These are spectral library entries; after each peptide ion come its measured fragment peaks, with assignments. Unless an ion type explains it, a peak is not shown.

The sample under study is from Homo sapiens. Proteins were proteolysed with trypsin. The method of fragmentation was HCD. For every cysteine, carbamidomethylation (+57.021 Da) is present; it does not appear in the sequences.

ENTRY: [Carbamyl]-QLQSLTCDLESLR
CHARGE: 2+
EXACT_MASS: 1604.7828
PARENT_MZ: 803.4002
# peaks
144.076	326 <a1>
172.071	1000 <b1>
175.119	451 <y1>
214.154	162 <LQ-CO internal>
242.150	198 <LQ internal>
285.156	525 <b2>
357.224	374 <y3-H2O>
375.233	173 <y3>
482.233	173 <b4-H2O>
504.276	158 <y4>
617.357	291 <y5>
732.383	164 <y6>
794.395	100 <p-H2O++>
892.417	563 <y7>
993.465	693 <y8>
1106.550	450 <y9>
1175.553	148 <y10-H2O>
1193.577	881 <y10>
1303.612	163 <y11-H2O>
1321.617	211 <y11>
1434.699	307 <y12>
//
How sure: 99%

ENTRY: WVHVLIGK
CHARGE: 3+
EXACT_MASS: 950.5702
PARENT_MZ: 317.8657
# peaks
110.072	442 <H immonium>
129.103	544 <y1-H2O>
130.087	313 <y1-NH3>
147.114	340 <y1>
159.093	564 <W immonium>
186.125	218 <y2-H2O>
187.109	96 <y2-NH3>
204.135	1000 <y2>
312.191	64 <p-NH3+++>
333.720	457 <y6++>
336.205	193 <VHV internal>
350.220	53 <HVL internal>
383.255	158 <y7++>
423.216	193 <b3>
430.304	289 <y4>
449.289	85 <VHVL internal>
522.284	36 <b4>
529.374	223 <y5>
666.433	45 <y6>
//
How sure: 99%

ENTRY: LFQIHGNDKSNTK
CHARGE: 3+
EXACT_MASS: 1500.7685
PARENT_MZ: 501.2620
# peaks
110.071	61 <H immonium>
120.081	719 <F immonium>
129.102	97 <y1-H2O>
130.087	14 <y1-NH3>
147.113	56 <y1>
233.165	1000 <a2>
248.160	62 <y2>
251.151	72 <IH internal>
261.160	290 <b2>
276.133	162 <FQ internal>
379.208	26 <QIH internal>
389.217	116 <b3>
432.214	14 <y8++>
449.236	102 <y4>
526.276	18 <FQIH internal>
557.288	54 <y10++>
577.334	141 <y5>
612.310	93 <y11-H2O++>
612.805	154 <y11-NH3++>
621.316	83 <y11++>
692.366	23 <y6>
694.854	87 <y12++>
846.394	22 <y8-NH3>
863.424	191 <y8>
1000.465	101 <y9>
//
How sure: 99%

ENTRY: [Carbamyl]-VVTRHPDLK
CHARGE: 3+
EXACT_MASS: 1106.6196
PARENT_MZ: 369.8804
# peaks
129.102	942 <y1-H2O>
130.086	439 <y1-NH3>
143.081	350 <b1>
147.113	751 <y1>
185.092	71 <PD-CO internal>
213.087	534 <PD internal>
236.642	317 <y4++>
242.186	150 <y2-H2O>
258.155	113 <TR internal>
260.196	1000 <y2>
326.170	115 <PDL internal>
350.146	82 <HPD internal>
357.224	330 <VTR internal>
375.223	163 <y3>
395.215	102 <TRH internal>
416.207	177 <b7-NH3++>
424.720	109 <b7++>
425.230	72 <y7-NH3++>
433.745	359 <y7++>
472.276	299 <y4>
474.272	64 <y8-H2O++>
482.271	145 <b4-NH3>
483.279	516 <y8++>
494.283	307 <VTRH internal>
499.298	262 <b4>
506.244	70 <RHPD internal>
608.363	113 <a5>
619.330	142 <b5-NH3>
636.356	129 <b5>
866.484	62 <y7>
//
How sure: 99%